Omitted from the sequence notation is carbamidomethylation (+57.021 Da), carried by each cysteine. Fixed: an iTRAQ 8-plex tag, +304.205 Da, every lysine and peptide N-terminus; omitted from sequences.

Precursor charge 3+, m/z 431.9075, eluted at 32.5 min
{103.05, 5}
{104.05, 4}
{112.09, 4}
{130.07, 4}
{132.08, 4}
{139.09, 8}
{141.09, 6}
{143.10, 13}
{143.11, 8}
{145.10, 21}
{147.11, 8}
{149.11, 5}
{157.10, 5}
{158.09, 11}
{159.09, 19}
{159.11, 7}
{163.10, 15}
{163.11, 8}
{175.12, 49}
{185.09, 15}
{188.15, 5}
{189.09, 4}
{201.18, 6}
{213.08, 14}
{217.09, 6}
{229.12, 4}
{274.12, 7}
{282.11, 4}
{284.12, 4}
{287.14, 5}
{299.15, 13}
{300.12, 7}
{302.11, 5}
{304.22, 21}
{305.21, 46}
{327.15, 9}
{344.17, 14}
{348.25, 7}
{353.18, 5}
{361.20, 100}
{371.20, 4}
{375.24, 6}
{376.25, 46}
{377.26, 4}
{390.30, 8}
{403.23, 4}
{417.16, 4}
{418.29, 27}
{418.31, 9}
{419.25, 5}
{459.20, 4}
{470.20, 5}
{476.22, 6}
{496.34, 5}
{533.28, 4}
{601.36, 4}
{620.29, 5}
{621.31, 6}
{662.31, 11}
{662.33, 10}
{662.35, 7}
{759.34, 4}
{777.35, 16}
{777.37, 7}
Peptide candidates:
  AMADALLER, 90%
Theoretical neutral mass: 1292.7065 Da
Mass error: -4.5 ppm
Share of listed intensity explained: 17%
Bond coverage: 3 of 8
Protein match: Serine hydroxymethyltransferase (SHMT2, A0ABI7YGU1)
Location: 688-696
Taxon: Felis catus
Precursor neutral mass: 1292.701 Da
Residues whose order the peaks leave open: M2-D4, A5-E8
Peak labels:
mz,ion
104.05,imm(M)
112.09,imm(R-17)
158.09,y1-17
175.12,y1
348.25,a1
376.25,b1
601.36,y5

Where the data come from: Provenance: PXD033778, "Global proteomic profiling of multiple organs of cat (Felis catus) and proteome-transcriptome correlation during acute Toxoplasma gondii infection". Organism of origin: Felis catus. Experimental condition: time: 7 days post-infection. Proteins were cut into peptides with trypsin. Instrument: TripleTOF 5600.